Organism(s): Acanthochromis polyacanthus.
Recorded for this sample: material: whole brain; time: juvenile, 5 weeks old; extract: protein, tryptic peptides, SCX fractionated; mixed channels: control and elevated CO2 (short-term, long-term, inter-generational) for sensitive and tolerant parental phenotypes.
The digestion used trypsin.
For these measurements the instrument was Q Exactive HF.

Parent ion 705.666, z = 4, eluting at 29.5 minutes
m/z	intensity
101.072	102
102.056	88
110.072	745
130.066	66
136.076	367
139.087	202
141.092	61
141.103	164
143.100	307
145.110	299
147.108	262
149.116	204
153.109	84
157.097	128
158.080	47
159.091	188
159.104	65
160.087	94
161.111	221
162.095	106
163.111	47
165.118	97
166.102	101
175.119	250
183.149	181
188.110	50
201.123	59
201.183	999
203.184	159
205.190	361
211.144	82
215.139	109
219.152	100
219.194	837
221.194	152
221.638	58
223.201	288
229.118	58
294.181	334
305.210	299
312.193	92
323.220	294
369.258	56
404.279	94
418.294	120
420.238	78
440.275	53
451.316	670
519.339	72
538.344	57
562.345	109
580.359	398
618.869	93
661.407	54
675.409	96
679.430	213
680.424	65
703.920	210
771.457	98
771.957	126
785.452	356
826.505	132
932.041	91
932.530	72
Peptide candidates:
1. (itraq8)-K(itraq8)HSQFIGYPITLFVEK(itraq8) (0.99)
Theoretical neutral mass: 2818.6513 Da; Backbone bonds with an ion: 9 of 15; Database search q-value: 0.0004; Measured neutral mass: 2818.635 Da; Residues whose order the peaks leave open: H2-F5, P9-L12
Fragment assignments: immonium H at 110.072 | y1 at 451.316 | y2 at 580.359 | immonium Y at 136.076 | b8^2 at 785.452 | int. PIT-18 at 294.181 | intact tag at 305.210 | y3 at 679.430 | b7^2 at 703.920 | y4 at 826.505 | y2-18 at 562.345 | immonium Q at 101.072 | b6^2 at 675.409 | b5^2 at 618.869 | int. PIT at 312.193 | b11-18^2 at 932.041 | immonium E at 102.056 | b11-17^2 at 932.530 | b1^2 at 369.258 | y3-18 at 661.407